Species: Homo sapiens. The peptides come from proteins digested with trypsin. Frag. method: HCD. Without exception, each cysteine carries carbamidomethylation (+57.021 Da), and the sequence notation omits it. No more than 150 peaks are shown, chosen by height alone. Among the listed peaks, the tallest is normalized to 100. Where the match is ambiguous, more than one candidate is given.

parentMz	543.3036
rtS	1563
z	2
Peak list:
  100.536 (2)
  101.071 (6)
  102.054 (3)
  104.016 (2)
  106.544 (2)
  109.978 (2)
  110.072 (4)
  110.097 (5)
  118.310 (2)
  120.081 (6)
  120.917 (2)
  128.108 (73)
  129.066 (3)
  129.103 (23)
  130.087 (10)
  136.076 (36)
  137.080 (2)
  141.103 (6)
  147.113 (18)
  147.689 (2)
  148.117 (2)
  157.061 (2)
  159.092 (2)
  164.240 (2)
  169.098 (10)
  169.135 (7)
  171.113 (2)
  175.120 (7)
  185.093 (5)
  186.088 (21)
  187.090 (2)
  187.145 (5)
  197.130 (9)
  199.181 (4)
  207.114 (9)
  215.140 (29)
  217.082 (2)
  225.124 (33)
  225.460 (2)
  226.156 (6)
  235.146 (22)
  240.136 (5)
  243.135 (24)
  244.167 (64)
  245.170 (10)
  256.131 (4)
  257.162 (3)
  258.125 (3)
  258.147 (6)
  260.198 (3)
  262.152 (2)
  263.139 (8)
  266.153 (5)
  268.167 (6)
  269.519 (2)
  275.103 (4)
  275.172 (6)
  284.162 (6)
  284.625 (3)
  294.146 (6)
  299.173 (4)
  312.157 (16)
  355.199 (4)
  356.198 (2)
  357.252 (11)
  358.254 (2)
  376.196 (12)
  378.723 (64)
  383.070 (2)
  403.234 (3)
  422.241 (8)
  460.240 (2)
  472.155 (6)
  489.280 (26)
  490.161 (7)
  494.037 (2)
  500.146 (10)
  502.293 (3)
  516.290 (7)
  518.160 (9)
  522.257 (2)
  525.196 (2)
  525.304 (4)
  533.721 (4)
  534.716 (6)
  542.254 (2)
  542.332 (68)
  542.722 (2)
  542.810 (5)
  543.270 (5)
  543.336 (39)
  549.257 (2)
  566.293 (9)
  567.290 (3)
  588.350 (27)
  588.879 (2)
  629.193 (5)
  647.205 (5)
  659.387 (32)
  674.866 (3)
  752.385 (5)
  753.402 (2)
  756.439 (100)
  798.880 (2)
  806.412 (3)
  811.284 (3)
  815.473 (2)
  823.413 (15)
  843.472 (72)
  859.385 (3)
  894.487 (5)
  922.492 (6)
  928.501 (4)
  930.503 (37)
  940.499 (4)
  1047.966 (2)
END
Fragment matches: y1 (175.12) | y2 (262.15) | y3 (376.20) | y4 (489.28) | y5 (588.35) | y6 (659.39) | y7 (756.44) | y7++ (378.72) | y8 (843.47) | y8++ (422.24) | y9 (930.50) | b2 (243.14) | b2-H2O (225.12) | b3-H2O (312.16) | a1 (128.11) | a2 (215.14) | PA-CO internal (141.10) | PA internal (169.10) | AV internal (171.11) | SP internal (185.09) | SPA internal (256.13) | PAV internal (268.17) | SPAV internal (355.20)
Likeliest peptide: [Acetyl]-LSSPAVINSR - very strong, 99%
Mods: acetylation on the N-terminus
Elemental formula: C46H80N14O16
Cleavages seen: 9 of 9
Protein's organism: Homo sapiens
Neutral mass: 1084.593 Da